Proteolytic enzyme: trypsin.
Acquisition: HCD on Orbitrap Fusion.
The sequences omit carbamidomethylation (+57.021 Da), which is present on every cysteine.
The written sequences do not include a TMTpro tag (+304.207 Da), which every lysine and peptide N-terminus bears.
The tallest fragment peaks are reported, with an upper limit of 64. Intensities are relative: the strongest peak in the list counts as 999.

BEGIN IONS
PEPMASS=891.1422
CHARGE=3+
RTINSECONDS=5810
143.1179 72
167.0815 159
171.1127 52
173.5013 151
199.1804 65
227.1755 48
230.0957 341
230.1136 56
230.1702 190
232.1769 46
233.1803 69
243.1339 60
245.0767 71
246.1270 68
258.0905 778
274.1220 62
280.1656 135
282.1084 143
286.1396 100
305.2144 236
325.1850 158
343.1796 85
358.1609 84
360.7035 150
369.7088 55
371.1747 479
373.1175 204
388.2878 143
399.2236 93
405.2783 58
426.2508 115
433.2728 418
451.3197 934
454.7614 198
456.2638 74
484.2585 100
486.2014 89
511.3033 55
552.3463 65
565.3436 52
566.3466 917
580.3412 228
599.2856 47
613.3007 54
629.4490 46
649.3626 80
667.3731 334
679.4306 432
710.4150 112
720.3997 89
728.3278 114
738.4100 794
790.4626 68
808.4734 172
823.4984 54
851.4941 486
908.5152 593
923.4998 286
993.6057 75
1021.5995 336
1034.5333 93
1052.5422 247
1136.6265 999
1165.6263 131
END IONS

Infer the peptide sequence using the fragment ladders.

Precursor m/z 891.1422 at 3+ works out to 2670.405 Da neutral mass.

Here is the y series, read from the C-terminus and starting from water plus a proton (19.018):
y1 451.3197: +432.3019 = K(+304.21)
y2 566.3466: +115.0269 = D
y3 679.4306: +113.0840 = L/I
y4 808.4734: +129.0428 = E
y5 923.4998: +115.0264 = D
y6 1052.5422: +129.0424 = E
y7 1165.6263: +113.0841 = L/I
Remainder from the last y ion to MH+: 1505.79 = a gap that this step does not resolve

b ions read from the N-terminal end; the starting point is a proton (1.007):
b1 433.2728: +432.2655 = Q with the terminal +304.21
b2 580.3412: +147.0684 = F
b3 667.3731: +87.0319 = S
b4 738.4100: +71.0369 = A
b5 851.4941: +113.0841 = L/I
b6 908.5152: +57.0211 = G
b7 1021.5995: +113.0843 = L/I
b8 1136.6265: +115.0270 = D

Joining the ladders at b 1136.6265 and y 1165.6263: 370.17 = a gap that this step does not resolve

The steps fix QFSALGLD[370.17]LEDELDK, where a mass stands for residues that they leave open. Each L may be isoleucine.

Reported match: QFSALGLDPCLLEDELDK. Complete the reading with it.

- PC(cam)L: calculated 370.167, observed 370.17
Peptide mass: 2670.407 Da (calculated).

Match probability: 99%
Interpreted peaks:
143.12 int(LG-CO)
171.11 int(LG)
199.18 int(LL-CO)
227.18 int(LL)
230.10 int(PC-CO)
243.13 int(LE)
245.08 int(ED)
246.13 int(CL-CO)
258.09 int(PC)
274.12 int(CL)
286.14 int(GLD)
305.21 tag ion
358.16 int(LED)
371.17 int(PCL)
373.12 int(DPC)
399.22 int(LGLD)
405.28 a1+
433.27 b1+
451.32 y1+
484.26 int(PCLL)
486.20 int(LDPC)
552.35 a2+
566.35 y2+
580.34 b2+
613.30 int(PCLLE)
649.36 b3-H2O+
667.37 b3+
679.43 y3+
710.42 a4+
720.40 b4-H2O+
728.33 int(PCLLED)
738.41 b4+
790.46 y4-H2O+
808.47 y4+
823.50 a5+
851.49 b5+
908.52 b6+
923.50 y5+
993.61 a7+
1021.60 b7+
1034.53 y6-H2O+
1052.54 y6+
1136.63 b8+
1165.63 y7+